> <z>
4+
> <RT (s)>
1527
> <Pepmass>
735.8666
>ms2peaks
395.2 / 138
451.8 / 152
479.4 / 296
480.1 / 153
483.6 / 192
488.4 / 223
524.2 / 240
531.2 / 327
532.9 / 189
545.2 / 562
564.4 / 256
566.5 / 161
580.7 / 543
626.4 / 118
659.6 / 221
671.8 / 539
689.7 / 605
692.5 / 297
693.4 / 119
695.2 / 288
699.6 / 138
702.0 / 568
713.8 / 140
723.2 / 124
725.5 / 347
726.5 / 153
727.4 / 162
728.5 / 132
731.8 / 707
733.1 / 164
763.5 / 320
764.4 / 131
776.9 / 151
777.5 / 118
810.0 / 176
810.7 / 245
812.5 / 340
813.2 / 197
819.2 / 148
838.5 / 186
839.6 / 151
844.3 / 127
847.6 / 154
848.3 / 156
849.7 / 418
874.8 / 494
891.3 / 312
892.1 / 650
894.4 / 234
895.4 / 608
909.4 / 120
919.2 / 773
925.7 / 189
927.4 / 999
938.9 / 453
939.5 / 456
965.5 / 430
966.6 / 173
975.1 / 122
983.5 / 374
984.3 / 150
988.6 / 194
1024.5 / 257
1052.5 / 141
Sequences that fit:
1) SVAHEWKHLASAATEEEVAMAKNQFR | 99%
Formula: C128H198N38O40S; Mass error: +0.8 ppm; Matched intensity: 60%; Cleavages seen: 19 of 25; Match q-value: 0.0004; Source protein: Cytochrome b-c1 complex subunit 1, mitochondrial (ucr-1, P98080); Location: 362-387; Protein's organism: Caenorhabditis elegans; Precursor neutral mass: 2939.437 Da; Residues whose order the peaks leave open: S1-V2, W6-K7, T14-E15, N23-R26
Fragment annotation: 395.2 b4, 488.4 b8^2+, 524.2 b5, 545.2 b9^2+, 564.4 y4, 580.7 b10^2+, 659.6 b12^2+ or b18^3+, 692.5 y5, 693.4 y5 M+1, 695.2 b13^2+, 702.0 y19^3+, 731.8 parent-H2O^4+, 763.5 y6, 764.4 y6 M+1, 776.9 y13^2+, 810.0 b15^2+, 812.5 y14^2+, 838.5 b7, 848.3 y15^2+, 849.7 y22^3+, 874.8 b16^2+, 891.3 y16^2+, 894.4 y7, 895.4 y23^3+, 919.2 y24^3+, 927.4 y17^2+, 938.9 b17^2+, 965.5 y8, 966.6 y8 M+1, 983.5 y18^2+, 988.6 b18^2+

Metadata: Sample species: Caenorhabditis elegans. Sample details: strain: N2; genotype: wild type; material: whole worms; time: young adult; extract: amyloid enrichment (water-recovered, NaCl-precipitated insoluble fraction). The protease used was trypsin. Spectra were acquired by HCD fragmentation; the instrument was Orbitrap Fusion Lumos. Fragment masses are of low resolution, good to about 0.5 m/z.